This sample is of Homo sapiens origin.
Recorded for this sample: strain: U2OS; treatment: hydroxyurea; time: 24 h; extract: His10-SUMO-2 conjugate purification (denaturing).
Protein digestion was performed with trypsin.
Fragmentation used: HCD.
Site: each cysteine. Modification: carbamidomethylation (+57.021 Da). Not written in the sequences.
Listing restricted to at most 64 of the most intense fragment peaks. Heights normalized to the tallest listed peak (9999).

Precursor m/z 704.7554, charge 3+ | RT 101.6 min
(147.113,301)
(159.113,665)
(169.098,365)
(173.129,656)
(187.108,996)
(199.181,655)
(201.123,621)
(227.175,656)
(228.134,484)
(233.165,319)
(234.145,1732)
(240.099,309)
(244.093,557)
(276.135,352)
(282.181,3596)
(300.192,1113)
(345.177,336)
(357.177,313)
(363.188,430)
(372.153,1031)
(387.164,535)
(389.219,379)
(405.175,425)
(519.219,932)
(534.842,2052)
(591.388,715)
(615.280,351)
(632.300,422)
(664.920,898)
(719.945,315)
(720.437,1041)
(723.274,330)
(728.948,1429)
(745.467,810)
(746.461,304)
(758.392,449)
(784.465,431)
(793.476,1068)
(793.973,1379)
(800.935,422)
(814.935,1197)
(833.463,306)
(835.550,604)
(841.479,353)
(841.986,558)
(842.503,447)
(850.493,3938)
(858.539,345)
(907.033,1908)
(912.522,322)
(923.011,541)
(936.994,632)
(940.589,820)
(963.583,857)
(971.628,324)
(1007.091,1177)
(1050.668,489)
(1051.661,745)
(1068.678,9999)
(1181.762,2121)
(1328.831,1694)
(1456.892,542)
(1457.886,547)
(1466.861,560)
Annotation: 147.113 y(1); 159.113 a(2); 169.098 b(2)-18; 173.129 int SL-28; 187.108 b(2); 199.181 int LL-28; 201.123 int SL; 227.175 int LL; 228.134 int LN; 234.145 y(2); 244.093 int NE; 276.135 int QF; 282.181 b(3)-18; 300.192 b(3); 345.177 y(3)-18; 357.177 int LNE; 363.188 y(3); 372.153 int NEQ; 387.164 int EQF-18; 389.219 int QFL; 405.175 int EQF; 519.219 int NEQF; 534.842 y(9)(2+); 591.388 y(10)(2+); 664.920 y(11)(2+); 719.945 y(12)-18(2+); 720.437 y(12)-17(2+); 728.948 y(12)(2+); 784.465 y(13)-18(2+); 793.476 y(13)(2+); 793.973 y(13)(2+) M+1; 841.479 y(14)-18(2+); 841.986 y(14)-17(2+); 850.493 y(14)(2+); 858.539 y(7); 907.033 y(15)(2+); 963.583 y(16)(2+); 971.628 y(8); 1007.091 y(17)(2+); 1050.668 y(9)-18; 1051.661 y(9)-17; 1068.678 y(9); 1181.762 y(10); 1328.831 y(11); 1456.892 y(12); 1457.886 y(12) M+1
Sequence: VSLLNEQFLPLIRLLESK
How sure: very high, 99%
Modified residues: none; Molecular formula: C98H166N24O27; Monoisotopic mass: 2111.2354 Da; Error: +4.2 ppm; Matched intensity: 85%; Species: Homo sapiens; Measured neutral mass: 2111.244 Da